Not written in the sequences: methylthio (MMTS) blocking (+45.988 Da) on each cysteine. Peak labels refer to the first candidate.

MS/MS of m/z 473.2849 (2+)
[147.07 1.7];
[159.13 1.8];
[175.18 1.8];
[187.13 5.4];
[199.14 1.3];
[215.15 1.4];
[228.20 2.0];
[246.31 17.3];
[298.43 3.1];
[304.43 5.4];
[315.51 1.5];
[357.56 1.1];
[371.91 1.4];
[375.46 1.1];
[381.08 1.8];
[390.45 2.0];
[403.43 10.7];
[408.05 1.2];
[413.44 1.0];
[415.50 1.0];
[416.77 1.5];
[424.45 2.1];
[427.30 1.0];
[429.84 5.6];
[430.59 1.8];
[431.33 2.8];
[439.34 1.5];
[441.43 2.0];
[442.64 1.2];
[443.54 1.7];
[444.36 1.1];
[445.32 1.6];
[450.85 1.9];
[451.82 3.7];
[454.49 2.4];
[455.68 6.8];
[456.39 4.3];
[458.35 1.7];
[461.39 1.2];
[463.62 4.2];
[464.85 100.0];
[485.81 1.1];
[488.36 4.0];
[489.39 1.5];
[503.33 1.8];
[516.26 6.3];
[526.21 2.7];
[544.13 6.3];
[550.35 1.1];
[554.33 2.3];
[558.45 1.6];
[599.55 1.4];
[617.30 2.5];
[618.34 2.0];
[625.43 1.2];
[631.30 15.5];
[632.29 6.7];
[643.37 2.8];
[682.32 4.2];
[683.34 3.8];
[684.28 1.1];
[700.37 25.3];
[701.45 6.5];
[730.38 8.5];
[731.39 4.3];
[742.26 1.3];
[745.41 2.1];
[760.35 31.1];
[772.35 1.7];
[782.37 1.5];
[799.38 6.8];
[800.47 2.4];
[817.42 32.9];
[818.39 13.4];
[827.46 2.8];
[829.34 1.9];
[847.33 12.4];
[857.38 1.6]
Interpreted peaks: y2 +VK = 246.31; y4 +IE = 488.36; y5 +E = 617.30; y6 +L = 730.38; y7 +S = 817.42; b6 = 700.37; b5-NH3 = 554.33; b6-H2O = 682.32; y4 13C = 489.39; b6 13C = 701.45; y6 13C = 731.39; y7 13C = 818.39
Candidate peptides:
  KSLEIEVK, probability 99%
PTMs: none
Molecular formula: C42H76N10O14
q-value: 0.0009
Species: Bemisia tabaci

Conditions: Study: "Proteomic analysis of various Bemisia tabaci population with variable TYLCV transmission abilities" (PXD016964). Organism(s): Bemisia tabaci. Sample conditions: material: whole adult insects; medium: cotton seedlings. The peptides result from digestion with trypsin. MS used: LTQ Orbitrap Velos. MS2 resolution: low (0.5 m/z tolerance).